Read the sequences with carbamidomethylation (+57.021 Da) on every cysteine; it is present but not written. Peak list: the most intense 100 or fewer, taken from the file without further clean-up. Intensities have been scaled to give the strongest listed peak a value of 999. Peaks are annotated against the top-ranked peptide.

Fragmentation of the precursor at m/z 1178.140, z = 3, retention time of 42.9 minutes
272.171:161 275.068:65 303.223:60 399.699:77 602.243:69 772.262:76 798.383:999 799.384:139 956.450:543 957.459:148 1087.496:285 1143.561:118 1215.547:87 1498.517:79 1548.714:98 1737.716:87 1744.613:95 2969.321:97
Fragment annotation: 798.383 (y7); 956.450 (y9); 1087.496 (y10); 272.171 (y2); 957.459 (y9 iso1); 799.384 (y7 iso1); 1215.547 (y11); 1498.517 (b17); 399.699 (y7^2)
Proposed sequence: MGNMGGMGASNMGGMGGPAMGMGSSTQMGTPNNSNPR
Probability: 60%
Measured neutral mass: 3531.398 Da

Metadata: The biological material was derived from Toxoplasma gondii GT1. Digestion protease: trypsin. Source instrument: Q Exactive Plus.